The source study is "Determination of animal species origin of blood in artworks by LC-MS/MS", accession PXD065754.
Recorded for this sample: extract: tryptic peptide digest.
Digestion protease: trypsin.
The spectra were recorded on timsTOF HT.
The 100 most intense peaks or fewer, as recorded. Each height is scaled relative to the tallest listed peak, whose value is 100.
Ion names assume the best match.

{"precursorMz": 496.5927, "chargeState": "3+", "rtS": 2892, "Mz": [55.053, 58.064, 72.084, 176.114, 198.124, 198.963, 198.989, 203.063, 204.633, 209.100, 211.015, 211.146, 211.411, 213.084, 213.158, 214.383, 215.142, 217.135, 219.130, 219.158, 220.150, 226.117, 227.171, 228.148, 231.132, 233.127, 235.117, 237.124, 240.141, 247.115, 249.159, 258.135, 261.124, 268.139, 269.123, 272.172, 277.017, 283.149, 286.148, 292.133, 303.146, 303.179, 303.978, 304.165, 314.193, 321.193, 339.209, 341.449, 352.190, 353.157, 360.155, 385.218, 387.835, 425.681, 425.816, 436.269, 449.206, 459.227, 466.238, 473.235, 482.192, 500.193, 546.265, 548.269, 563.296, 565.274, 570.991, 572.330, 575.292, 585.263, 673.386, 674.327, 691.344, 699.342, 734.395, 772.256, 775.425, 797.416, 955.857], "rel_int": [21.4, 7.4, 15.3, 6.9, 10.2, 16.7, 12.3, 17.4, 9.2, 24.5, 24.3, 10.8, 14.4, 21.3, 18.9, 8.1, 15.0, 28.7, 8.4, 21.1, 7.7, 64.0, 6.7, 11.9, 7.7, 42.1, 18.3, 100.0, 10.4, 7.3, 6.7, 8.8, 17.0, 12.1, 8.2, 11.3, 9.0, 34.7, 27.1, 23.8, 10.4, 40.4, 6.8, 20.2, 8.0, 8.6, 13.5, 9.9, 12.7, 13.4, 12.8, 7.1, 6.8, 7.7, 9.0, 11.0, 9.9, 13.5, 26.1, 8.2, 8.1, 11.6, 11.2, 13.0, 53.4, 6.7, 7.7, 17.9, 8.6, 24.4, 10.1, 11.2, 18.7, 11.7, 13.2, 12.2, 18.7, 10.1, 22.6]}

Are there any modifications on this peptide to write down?
Negative.

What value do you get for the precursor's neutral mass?
With 1.00728 as the proton mass, (m/z − 1.00728) × 3 = 1486.756 Da.

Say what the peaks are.
303.179 y2 | 466.238 y3 | 563.296 y4 | 691.344 y5 | 575.292 y9^2 | 211.146 b2 | 339.209 b3 | 797.416 b7 | 286.148 y2-NH3 | 449.206 y3-NH3 | 546.265 y4-NH3 | 674.327 y5-NH3 | 321.193 b3-H2O | 72.084 imm(V)

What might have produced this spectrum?
IPQPDFVQPYQR 99%